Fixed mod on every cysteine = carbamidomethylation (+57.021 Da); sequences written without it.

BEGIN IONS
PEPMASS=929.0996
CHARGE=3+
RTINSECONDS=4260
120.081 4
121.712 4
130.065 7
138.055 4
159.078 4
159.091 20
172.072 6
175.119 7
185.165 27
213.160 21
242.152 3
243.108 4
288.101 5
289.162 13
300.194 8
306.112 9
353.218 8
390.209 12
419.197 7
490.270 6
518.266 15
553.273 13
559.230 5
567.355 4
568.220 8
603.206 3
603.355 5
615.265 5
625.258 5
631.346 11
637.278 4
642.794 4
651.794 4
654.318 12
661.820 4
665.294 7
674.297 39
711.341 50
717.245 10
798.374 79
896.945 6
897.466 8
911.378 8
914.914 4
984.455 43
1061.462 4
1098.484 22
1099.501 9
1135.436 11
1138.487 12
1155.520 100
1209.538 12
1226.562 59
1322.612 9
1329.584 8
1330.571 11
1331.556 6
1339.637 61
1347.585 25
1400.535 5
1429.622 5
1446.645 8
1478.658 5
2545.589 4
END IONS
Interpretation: VLSAM(ox)INSNDDNGVLAGNWSGTYTGGR
P(correct): 99%
Modifications: oxidation on M5
Elemental formula: C116H181N35O43S
Precursor error: -0.1 ppm
Source protein: Protein-glutamine gamma-glutamyltransferase E (TGM3, Q08188)
Position in protein: 219-245
Measured neutral mass: 2784.277 Da
Fragment matches:
159.078 internal SA
159.091 W immonium
172.072 internal NG
175.119 y1
185.165 a2
213.160 b2
242.152 internal LAG
243.108 internal AGN
288.101 internal SAM(ox)-H2O
289.162 y3
300.194 b3
306.112 internal SAM(ox)
353.218 b4-H2O
390.209 y4
419.197 internal LSAM(ox)
490.270 a5
518.266 b5
553.273 y5
603.355 a6
631.346 b6
654.318 y6
711.341 y7
798.374 y8
984.455 y9
1138.487 y11-NH3
1155.520 y11
1209.538 y12-NH3
1226.562 y12
1322.612 y13-NH3
1329.584 b13-H2O
1330.571 b13-NH3
1339.637 y13
1347.585 b13
1429.622 b14-NH3
1446.645 b14

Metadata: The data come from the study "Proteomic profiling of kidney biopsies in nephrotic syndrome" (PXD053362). Derived from Homo sapiens. Experimental condition: material: laser-microdissected kidney biopsy tissue (FFPE); clinical group: idiopathic nephrotic syndrome. The protein sample was treated with trypsin for digestion. Instrument: Orbitrap Exploris 480, HCD.